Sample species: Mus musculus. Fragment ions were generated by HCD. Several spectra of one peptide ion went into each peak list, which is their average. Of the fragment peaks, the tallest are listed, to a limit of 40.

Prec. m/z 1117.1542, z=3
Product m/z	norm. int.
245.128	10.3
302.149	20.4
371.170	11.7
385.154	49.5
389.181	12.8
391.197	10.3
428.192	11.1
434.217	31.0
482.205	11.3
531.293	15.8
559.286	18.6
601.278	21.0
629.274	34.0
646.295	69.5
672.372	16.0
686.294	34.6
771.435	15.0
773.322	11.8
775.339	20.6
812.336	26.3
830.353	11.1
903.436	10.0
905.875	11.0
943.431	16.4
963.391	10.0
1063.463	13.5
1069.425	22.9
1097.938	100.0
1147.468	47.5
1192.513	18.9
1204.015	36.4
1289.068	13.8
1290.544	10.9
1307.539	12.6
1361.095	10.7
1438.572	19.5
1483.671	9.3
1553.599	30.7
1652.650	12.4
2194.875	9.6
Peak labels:
internal PF 245.13
internal PFG 302.15
internal IC(cam)P 371.17
b3 385.15
internal PFGS 389.18
y3 434.22
b4 482.21
internal PFGSGI 559.29
a5 601.28
b5 629.27
y5 646.30
b6 686.29
b7 773.32
y6 775.34
b8-H2O 812.34
b8 830.35
y7 903.44
y15^2 905.88
b9 943.43
y16^2 963.39
y8 1063.46
y18^2 1069.43
y19^2 1097.94
y20^2 1147.47
y9 1192.51
y21^2 1204.02
y23^2 1289.07
y10 1307.54
y25^2 1361.10
y11 1438.57
y12 1553.60
y13 1652.65
y19 2194.88
Match: Q(pyro)IC(cam)PFGSGIIVGPDDSAVDMDEC(cam)KEPDVC(cam)R
Confidence in the match: very high, 99%
Modified residues: cyclisation to pyroglutamate on Q1, carbamidomethylation on C3, carbamidomethylation on C23 and carbamidomethylation on C29
Molecular formula: C139H217N37O51S4
Matched intensity: 90%
Protein's organism: Mus musculus
Residues the ladder does not order: Q1-C3, P13-D14, S16-A17, P26-D27, V28-R30